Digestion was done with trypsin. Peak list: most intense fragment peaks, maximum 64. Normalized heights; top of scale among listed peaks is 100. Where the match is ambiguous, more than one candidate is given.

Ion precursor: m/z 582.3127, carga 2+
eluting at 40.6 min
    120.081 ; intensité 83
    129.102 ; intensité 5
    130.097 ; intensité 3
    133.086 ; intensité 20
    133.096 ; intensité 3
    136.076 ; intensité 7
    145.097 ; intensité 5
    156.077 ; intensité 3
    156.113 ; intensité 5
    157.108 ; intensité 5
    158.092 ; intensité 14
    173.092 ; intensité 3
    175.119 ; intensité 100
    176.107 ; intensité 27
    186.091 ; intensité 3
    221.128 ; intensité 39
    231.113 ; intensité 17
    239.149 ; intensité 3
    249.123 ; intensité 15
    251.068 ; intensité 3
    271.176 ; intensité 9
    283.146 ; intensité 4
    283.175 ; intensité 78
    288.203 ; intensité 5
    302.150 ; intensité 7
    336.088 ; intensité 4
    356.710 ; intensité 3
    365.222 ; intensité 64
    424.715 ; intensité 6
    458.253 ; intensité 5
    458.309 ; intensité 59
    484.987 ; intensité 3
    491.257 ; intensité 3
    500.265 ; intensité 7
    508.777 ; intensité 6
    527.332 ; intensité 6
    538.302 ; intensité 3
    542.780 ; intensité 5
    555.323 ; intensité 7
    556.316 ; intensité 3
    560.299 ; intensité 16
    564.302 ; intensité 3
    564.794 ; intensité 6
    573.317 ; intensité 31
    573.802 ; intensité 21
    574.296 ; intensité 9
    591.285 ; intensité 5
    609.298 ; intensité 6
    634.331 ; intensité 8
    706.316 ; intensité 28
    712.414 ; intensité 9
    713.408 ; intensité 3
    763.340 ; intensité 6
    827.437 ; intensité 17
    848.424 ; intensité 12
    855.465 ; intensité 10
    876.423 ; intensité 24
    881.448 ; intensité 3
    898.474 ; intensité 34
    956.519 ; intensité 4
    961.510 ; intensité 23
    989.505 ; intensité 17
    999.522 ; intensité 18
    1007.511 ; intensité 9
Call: FTADRDGLLR
Assignment confidence: 99%
Chemical formula: C50H82N16O16; Calculated monoisotopic mass: 1162.6095 Da; Bonds covered: 8 of 9; Protein: Aconitate hydratase A (acnA, A0A918UQ99); Species: Echinicola pacifica; Measured neutral mass: 1162.611 Da
Ion assignments:
- 120.08: immonium F
- 145.10: internal-TA-CO
- 157.11: y1-H2O
- 158.09: y1-NH3
- 173.09: internal-TA
- 175.12: y1
- 221.13: a2
- 231.11: b2-H2O
- 249.12: b2
- 271.18: y2-NH3
- 288.20: y2
- 302.15: b3-H2O
- 356.71: y6-NH3^2
- 365.22: y6^2
- 458.25: y8^2
- 458.31: y4
- 500.27: y9-NH3^2
- 508.78: y9^2
- 555.32: y5-H2O
- 573.80: prec-NH3^2
- 591.29: b5
- 706.32: b6
- 712.41: y6-NH3
- 763.34: b7
- 827.44: y7-NH3
- 848.42: a8
- 876.42: b8
- 898.47: y8-NH3
- 961.51: a9
- 989.51: b9
- 999.52: y9-NH3